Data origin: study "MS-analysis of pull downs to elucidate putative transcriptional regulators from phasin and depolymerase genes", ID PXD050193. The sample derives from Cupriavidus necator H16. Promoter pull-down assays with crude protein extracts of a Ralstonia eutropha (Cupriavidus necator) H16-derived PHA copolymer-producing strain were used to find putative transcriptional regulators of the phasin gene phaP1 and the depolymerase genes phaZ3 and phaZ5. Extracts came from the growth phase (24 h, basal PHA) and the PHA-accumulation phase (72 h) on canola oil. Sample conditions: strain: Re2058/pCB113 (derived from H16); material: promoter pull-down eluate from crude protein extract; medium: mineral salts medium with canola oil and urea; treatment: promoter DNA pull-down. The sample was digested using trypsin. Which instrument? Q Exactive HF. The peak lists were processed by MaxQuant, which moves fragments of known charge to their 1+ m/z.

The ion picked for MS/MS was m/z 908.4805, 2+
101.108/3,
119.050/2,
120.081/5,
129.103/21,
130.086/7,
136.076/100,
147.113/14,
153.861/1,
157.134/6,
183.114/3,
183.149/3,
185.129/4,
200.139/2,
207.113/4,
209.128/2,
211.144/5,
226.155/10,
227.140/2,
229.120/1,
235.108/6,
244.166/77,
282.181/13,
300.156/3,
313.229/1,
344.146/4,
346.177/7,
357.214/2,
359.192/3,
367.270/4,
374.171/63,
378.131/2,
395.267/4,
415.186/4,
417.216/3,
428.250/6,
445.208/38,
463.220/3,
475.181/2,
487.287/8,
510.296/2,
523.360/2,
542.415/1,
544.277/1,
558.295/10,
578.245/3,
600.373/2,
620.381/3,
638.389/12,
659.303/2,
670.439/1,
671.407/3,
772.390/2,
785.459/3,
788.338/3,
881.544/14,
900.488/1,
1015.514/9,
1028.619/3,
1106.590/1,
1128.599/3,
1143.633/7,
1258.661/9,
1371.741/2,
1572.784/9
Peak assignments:
147.11  y1
244.17  y2
359.19  y3
487.29  y4
600.37  y5
671.41  y6
881.54  y8
1028.62  y9
1143.63  y10
1258.66  y11
1371.74  y12
374.17  b3
445.21  b4
558.30  b5
788.34  b7
1572.78  b14
129.10  y1-18
130.09  y1-17
226.16  y2-18
227.14  y2-17
183.11  a2
346.18  a3
417.22  a4
157.13  internal AL-28
183.15  internal PL-28
185.13  internal AL
207.11  internal YA-28
211.14  internal PL
229.12  internal LD
235.11  internal YA
282.18  internal PLA
300.16  internal ALD
344.15  internal LDD
357.21  internal IKD
378.13  internal DDF
395.27  internal PLAI
428.25  internal AIKD
463.22  internal YALD
475.18  internal DDFP
523.36  internal PLAIK
638.39  internal PLAIKD
101.11  K immonium
120.08  F immonium
136.08  Y immonium
First choice: [Gln->pyro-Glu]-QVYALDDFPLAIKDPK
Estimated confidence: very high, 99%
Modifications: cyclisation to pyroglutamate on the N-terminus
Molecular formula: C86H130N18O25
Share of listed intensity explained: 91%
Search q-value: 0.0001
Residues the ladder does not order: Q1-Y3, P9-L10